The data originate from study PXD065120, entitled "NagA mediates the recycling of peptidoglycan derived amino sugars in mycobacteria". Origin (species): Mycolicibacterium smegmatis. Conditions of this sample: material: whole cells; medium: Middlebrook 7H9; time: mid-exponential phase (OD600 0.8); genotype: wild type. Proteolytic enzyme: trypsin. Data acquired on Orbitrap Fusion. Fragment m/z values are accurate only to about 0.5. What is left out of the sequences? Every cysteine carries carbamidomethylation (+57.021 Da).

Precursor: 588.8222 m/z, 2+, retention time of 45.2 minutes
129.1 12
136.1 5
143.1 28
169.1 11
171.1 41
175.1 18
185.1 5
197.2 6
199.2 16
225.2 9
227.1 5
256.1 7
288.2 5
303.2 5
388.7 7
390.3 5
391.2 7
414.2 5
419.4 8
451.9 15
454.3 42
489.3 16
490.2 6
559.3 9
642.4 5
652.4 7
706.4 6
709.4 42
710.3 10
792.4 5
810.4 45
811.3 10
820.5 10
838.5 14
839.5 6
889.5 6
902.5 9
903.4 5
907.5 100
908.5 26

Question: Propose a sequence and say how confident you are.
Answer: GLVPTGYVSQR, probability 99%

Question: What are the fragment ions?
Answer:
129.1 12 n/a
136.1 5 imm(Y)
143.1 28 a2
169.1 11 n/a
171.1 41 b2
175.1 18 y1
185.1 5 n/a
197.2 6 n/a
199.2 16 n/a
225.2 9 n/a
227.1 5 n/a
256.1 7 n/a
288.2 5 n/a
303.2 5 y2
388.7 7 n/a
390.3 5 y3
391.2 7 n/a
414.2 5 n/a
419.4 8 n/a
451.9 15 n/a
454.3 42 y8(2+)
489.3 16 y4
490.2 6 y4 M+1
559.3 9 n/a
642.4 5 n/a
652.4 7 y5
706.4 6 n/a
709.4 42 y6
710.3 10 y6 M+1
792.4 5 y7-H2O
810.4 45 y7
811.3 10 y7 M+1
820.5 10 n/a
838.5 14 n/a
839.5 6 n/a
889.5 6 y8-H2O
902.5 9 n/a
903.4 5 n/a
907.5 100 y8
908.5 26 y8 M+1